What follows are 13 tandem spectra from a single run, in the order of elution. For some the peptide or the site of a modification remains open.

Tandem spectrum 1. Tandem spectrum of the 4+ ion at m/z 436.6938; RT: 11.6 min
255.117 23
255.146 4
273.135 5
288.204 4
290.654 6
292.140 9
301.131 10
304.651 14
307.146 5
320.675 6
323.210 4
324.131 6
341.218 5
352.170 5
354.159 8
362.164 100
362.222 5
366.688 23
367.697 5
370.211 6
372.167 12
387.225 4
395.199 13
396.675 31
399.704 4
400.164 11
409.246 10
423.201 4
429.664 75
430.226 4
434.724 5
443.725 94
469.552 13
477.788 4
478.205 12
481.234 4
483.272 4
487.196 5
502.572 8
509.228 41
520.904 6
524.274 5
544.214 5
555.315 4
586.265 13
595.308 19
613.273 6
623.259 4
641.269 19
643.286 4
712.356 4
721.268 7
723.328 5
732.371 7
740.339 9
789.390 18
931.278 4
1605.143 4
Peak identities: nothing assigned
First choice: unassigned

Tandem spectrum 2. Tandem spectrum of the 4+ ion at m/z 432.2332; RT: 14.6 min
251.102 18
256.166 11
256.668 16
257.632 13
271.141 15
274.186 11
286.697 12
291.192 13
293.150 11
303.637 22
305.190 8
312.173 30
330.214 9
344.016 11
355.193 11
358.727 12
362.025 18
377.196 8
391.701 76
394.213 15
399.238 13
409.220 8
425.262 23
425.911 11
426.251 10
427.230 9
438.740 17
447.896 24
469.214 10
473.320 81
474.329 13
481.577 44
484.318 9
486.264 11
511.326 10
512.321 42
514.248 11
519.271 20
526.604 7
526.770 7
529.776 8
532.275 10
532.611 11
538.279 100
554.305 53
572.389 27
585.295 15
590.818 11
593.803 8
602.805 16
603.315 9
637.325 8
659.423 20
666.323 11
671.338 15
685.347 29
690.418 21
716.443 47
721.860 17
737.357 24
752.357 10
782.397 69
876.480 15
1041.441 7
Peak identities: nothing assigned
First choice: unassigned
Seems to contain ions of: LKGGGVPMEIHR, 3+, precursor 431.91. Ions: y3 425.262, b6 512.321, y4 554.305, y5 685.347, y6 782.397

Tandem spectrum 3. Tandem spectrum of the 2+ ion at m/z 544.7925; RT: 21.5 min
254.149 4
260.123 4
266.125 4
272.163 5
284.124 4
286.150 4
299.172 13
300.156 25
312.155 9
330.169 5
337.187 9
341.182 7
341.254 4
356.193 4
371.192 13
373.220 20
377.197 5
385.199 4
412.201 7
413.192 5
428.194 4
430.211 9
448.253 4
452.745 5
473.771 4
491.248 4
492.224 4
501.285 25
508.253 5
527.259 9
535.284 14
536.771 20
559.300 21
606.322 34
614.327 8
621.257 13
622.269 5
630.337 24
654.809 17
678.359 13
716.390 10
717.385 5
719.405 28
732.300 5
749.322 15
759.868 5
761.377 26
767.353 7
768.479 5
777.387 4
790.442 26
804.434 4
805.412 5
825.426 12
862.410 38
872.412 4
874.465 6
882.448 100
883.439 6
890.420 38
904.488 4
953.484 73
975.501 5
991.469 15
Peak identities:
| m/z | ion |
|---|---|
| 862.410 | y7 |
| 749.322 | y6 |
| 621.257 | y5 |
| 825.426 | b7-18 |
| 975.501 | y8 |
| 732.300 | y6-17 |
| 377.197 | y3 |
| 492.224 | y4 |
First choice: LILQEDMAR
P(correct): 90%
Other possibilities: none
Theoretical neutral mass: 1087.5696 Da
Cleavages seen: 6 of 8
Probably co-isolated: VTEMAWPTR, 2+, precursor 545.77. Ions: b3 330.169, y3 373.220, y4 559.300, y5 630.337, y6 761.377, y7 890.420, y8 991.469

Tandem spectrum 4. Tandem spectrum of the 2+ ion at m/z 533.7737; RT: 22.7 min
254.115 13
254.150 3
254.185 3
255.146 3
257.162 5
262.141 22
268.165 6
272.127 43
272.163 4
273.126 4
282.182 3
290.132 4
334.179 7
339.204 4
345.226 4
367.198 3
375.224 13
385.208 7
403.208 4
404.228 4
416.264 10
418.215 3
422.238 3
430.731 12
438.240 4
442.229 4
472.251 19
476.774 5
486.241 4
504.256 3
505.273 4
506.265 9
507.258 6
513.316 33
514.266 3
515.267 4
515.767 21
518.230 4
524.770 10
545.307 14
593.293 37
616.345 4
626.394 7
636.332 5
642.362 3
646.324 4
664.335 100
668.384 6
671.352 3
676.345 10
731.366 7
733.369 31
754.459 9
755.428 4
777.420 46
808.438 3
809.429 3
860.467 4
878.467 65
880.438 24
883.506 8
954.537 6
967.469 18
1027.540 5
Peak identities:
| m/z | ion |
|---|---|
| 664.335 | y6 |
| 878.467 | y8 |
| 777.420 | y7 |
| 272.127 | b3-18 |
| 593.293 | y5 |
| 262.141 | y2 |
| 375.224 | y3 |
| 430.731 | y8-18^2 |
| 524.770 | precursor-18^2 |
| 506.265 | y4 |
| 385.208 | b4-18 |
| 290.132 | b3 |
| 646.324 | y6-18 |
| 272.163 | int. LAS |
| 254.150 | int. LAS-18 |
First choice: STTLASMIDK
P(correct): 99%
Other possibilities: none
Theoretical neutral mass: 1065.5376 Da
Cleavages seen: 7 of 9

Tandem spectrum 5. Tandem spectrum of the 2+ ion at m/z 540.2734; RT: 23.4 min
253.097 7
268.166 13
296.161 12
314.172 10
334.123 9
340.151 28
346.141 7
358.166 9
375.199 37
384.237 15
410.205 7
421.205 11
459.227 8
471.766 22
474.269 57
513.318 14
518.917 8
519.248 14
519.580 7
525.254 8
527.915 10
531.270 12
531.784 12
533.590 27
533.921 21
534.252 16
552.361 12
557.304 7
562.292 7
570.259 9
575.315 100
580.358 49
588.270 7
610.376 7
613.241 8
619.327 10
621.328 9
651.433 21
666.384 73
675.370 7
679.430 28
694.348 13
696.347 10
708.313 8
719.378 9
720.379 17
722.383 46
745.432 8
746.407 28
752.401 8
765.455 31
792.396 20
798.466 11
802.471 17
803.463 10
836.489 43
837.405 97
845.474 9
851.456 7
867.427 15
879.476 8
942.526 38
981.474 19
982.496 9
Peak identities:
| m/z | ion |
|---|---|
| 575.315 | y5 |
| 837.405 | y7 |
| 474.269 | y4 |
| 722.383 | y6 |
| 375.199 | y3 |
| 340.151 | b3-18 |
| 531.270 | precursor-18^2 |
| 358.166 | b3 |
| 588.270 | b5-18 |
| 557.304 | y5-18 |
| 410.205 | y7-18^2 |
First choice: ELDFTVEAR
P(correct): 95%
Other possibilities: none
Theoretical neutral mass: 1078.5295 Da
Cleavages seen: 5 of 8
Probably co-isolated: RAGVPVVPVALQGTEK, 3+, precursor 540.99. Ions: b4 384.237, b6 580.358, y6 675.370, b7 679.430, y7 746.407, y8 845.474, y9 942.526

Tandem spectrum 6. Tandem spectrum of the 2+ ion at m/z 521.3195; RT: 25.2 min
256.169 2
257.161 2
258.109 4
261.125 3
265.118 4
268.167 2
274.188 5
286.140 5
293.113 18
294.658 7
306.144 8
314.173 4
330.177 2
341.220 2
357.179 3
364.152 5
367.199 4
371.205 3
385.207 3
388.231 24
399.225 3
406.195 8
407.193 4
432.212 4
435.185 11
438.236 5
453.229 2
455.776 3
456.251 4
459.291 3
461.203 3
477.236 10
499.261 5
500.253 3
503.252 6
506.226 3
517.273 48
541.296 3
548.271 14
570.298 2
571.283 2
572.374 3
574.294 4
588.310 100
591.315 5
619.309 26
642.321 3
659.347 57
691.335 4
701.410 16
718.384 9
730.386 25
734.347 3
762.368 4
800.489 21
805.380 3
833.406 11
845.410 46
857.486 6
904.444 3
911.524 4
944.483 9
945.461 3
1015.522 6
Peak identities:
| m/z | ion |
|---|---|
| 800.489 | y7 |
| 701.410 | y6 |
| 911.524 | y8-17 |
| 459.291 | y4 |
| 455.776 | y8-18^2 |
| 572.374 | y5 |
| 341.220 | b3 |
| 453.229 | b4-17 |
First choice: LQVELAQLK
P(correct): 55%
Other possibilities: none
Probably co-isolated: AAYELAVDAAAENVR, 3+, precursor 521.60. Ions: y2 274.188, b3 306.144, y3 388.231, b4 435.185, y4 517.273, b5 548.271, y5 588.310, b6 619.309, y6 659.347, y7 730.386, b8 833.406, y8 845.410, b9 904.444, y9 944.483

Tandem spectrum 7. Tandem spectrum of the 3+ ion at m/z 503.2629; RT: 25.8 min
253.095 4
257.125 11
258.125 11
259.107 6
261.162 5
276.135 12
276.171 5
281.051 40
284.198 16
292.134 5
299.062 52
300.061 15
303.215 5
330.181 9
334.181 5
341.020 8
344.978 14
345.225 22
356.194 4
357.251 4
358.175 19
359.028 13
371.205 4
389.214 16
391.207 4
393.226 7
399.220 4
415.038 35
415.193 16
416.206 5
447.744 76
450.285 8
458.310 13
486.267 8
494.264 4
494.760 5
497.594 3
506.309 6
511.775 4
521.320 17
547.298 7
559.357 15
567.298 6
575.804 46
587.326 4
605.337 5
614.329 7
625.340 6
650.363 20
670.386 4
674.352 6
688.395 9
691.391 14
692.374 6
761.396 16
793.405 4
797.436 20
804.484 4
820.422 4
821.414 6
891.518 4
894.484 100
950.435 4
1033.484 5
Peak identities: nothing assigned
First choice: unidentified

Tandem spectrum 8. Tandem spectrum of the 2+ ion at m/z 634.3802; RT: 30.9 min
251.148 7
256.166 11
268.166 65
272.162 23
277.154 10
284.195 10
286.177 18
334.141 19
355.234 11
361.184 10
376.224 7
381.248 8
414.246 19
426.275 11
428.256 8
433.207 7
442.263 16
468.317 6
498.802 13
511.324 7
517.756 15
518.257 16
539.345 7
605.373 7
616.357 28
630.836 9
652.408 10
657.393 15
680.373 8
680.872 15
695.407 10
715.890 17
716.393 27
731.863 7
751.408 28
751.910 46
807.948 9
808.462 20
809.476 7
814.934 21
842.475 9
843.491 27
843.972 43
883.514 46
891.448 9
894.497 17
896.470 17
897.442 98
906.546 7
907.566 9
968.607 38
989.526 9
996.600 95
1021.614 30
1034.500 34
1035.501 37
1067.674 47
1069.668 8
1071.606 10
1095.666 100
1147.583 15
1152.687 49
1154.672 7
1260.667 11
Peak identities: nothing assigned
First choice: none found
Seems to contain ions of: ITALAAVLLHPEQEPAAR, 3+, precursor 634.03. Ions: b3 286.177, y4 414.246, y8 897.442, y9 1034.500, y10 1147.583, y11 1260.667

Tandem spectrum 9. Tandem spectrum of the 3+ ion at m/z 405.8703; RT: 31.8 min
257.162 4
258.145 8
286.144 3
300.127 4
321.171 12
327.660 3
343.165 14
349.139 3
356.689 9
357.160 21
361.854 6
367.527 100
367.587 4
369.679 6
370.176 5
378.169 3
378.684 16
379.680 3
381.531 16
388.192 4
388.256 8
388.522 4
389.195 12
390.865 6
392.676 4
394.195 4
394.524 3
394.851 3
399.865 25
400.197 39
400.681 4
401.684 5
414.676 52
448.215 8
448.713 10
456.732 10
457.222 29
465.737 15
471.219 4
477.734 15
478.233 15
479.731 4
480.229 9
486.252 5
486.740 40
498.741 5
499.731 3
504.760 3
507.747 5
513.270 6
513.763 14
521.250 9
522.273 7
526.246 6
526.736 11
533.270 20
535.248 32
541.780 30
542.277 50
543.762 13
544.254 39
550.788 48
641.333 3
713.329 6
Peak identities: nothing assigned
First choice: no reliable match

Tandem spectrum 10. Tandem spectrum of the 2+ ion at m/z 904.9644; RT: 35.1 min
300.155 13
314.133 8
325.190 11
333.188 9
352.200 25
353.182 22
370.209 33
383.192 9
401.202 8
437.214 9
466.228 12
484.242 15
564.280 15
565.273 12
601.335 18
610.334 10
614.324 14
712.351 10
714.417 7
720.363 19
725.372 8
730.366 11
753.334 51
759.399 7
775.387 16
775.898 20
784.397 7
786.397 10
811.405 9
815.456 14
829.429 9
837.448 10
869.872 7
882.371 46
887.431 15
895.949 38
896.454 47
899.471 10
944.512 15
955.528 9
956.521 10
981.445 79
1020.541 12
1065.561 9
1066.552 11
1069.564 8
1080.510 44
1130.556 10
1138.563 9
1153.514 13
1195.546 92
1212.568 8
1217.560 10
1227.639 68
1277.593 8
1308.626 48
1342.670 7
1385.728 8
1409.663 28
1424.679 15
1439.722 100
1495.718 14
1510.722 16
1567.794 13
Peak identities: nothing assigned
First choice: unassigned
Seems to contain ions of: GLETTLDVVEGMQFDR, 2+, precursor 905.44. Ions: b3 300.155, b4 401.202, y3 437.214, y4 565.273, b7 730.366, y6 753.334, b8 829.429, y7 882.371, y8 981.445, y9 1080.510, y10 1195.546, y11 1308.626, y13 1510.722

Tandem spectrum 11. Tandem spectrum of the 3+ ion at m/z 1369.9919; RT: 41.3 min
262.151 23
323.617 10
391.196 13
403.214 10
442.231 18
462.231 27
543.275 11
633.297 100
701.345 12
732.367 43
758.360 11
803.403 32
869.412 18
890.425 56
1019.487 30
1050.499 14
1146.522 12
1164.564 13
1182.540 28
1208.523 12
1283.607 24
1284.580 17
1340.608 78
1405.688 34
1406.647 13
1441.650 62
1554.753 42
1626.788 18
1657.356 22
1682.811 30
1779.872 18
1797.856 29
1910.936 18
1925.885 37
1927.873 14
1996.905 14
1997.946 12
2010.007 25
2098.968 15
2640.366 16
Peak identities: nothing assigned
First choice: no reliable match

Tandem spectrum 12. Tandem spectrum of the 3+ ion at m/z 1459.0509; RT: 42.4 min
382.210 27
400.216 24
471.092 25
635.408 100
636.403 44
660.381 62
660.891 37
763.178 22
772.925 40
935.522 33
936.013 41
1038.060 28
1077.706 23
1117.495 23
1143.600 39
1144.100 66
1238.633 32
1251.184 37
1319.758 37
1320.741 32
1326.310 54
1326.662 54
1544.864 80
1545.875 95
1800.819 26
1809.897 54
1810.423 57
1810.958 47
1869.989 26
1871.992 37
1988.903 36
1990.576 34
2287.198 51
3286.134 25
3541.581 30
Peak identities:
| m/z | ion |
|---|---|
| 635.408 | y5 |
| 1545.875 | y13 M+1 |
| 1544.864 | y13 |
| 1144.100 | y20^2 M+1 |
| 660.381 | y11^2 |
| 772.925 | y13^2 |
| 1143.600 | y20^2 |
| 1319.758 | y11 |
| 935.522 | y16^2 |
| 382.210 | b4-18 |
| 1869.989 | y16 |
| 400.216 | b4 |
First choice: LGTQPTC[Carbamidomethyl]PEDMVGSMATVTLPDGFPEVPQPPLYVDPLHLR
P(correct): 60%
Other possibilities: none

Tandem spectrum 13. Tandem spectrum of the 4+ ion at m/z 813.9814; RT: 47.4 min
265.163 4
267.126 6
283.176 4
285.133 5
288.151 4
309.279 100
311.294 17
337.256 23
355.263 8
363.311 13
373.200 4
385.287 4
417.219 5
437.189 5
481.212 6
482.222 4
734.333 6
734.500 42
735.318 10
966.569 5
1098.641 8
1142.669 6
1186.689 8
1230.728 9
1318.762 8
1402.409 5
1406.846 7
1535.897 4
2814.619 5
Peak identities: nothing assigned
First choice: no peptide assigned

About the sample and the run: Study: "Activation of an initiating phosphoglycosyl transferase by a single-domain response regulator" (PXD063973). Biological source: Myxococcus xanthus DK 1622. The sample: strain: DK1622 background; material: cells. The proteins had been digested by trypsin. Measured on Orbitrap Exploris 480 (HCD).